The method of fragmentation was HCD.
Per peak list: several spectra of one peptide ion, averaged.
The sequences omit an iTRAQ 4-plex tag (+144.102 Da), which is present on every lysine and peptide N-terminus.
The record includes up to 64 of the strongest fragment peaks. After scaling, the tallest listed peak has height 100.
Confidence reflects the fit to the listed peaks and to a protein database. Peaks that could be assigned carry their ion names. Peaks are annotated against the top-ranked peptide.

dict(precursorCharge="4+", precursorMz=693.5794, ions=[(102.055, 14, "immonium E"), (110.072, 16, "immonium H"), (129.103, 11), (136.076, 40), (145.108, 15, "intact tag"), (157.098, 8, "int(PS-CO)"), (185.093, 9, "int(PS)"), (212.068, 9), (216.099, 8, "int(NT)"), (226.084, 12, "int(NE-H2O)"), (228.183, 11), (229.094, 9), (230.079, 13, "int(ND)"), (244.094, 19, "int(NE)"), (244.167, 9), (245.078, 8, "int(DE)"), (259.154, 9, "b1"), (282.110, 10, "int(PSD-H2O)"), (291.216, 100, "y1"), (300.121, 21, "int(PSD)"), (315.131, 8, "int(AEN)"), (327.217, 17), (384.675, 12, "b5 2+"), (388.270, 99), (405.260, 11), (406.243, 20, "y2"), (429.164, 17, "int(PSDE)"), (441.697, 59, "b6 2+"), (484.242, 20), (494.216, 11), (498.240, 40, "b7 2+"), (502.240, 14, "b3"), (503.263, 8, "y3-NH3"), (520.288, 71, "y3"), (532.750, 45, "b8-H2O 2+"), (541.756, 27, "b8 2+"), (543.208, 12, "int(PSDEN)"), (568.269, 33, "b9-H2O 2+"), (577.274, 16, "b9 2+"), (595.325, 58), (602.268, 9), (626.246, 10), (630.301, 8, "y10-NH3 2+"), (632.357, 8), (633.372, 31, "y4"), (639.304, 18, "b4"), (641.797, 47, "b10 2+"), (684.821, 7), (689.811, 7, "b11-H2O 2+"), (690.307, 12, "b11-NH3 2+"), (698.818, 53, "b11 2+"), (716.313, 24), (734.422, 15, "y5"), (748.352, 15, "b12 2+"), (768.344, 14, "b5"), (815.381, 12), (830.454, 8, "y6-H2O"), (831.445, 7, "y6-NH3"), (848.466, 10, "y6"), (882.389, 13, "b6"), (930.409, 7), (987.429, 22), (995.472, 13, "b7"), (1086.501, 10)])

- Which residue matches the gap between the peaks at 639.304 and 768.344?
  Gap of 129.040 observed, consistent with residue mass 129.043 for glutamate (E).

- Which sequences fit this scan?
  #1 NNEHENLSAENVPSDENTINDK | very high

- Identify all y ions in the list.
  y1, y2, y3, y4, y5 and y6.

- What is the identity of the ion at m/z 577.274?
  The m/z 577.274 peak is b9 2+, meaning the first 9 residues (NNEHENLSA), charge 2+.

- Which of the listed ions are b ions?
  b1, b3, b4, b5, b6, b7, b8, b9, b10, b11 and b12.